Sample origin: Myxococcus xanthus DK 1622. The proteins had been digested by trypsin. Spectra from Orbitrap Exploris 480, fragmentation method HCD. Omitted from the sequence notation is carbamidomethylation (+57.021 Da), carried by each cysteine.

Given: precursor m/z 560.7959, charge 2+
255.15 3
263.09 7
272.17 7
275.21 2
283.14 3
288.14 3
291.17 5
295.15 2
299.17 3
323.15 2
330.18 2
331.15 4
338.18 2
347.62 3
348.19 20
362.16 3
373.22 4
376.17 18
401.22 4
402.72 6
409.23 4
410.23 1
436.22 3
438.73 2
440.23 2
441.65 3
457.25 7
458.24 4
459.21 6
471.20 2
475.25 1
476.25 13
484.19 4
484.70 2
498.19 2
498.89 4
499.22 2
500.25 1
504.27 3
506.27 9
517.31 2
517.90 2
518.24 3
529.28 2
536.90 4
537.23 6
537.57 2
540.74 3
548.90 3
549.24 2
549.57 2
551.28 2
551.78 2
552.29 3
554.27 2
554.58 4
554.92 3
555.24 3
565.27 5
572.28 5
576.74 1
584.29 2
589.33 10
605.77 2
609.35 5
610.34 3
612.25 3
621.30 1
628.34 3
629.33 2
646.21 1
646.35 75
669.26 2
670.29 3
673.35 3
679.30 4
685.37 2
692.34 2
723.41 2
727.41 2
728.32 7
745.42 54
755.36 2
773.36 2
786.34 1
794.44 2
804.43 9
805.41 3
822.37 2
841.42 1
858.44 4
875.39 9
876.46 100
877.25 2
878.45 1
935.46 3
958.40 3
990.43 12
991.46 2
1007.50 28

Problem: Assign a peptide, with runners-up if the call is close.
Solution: IMMVGLQGSGK
Probability: 99%
Other possibilities: nothing close

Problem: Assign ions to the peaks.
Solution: internal MM = 263.09 | internal MVG = 288.14 | y3 = 291.17 | internal GLQ = 299.17 | y4-H2O = 330.18 | y4 = 348.19 | internal MMV = 362.16 | b3 = 376.17 | internal MVGL = 401.22 | y9^2+ = 438.73 | y5-H2O = 458.24 | y5-NH3 = 459.21 | b4 = 475.25 | y5 = 476.25 | parent-NH3^2+ = 552.29 | y6 = 589.33 | y7-H2O = 628.34 | y7 = 646.35 | y8-H2O = 727.41 | y8 = 745.42 | y9 = 876.46 | y10 = 1007.50

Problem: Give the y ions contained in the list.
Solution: y3, y4, y5, y6, y7, y8, y9 and y10.

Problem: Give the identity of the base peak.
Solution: That peak, m/z 876.46, is y9: the last 9 residues (MVGLQGSGK), charge 1+.

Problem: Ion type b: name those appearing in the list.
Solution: b3 and b4.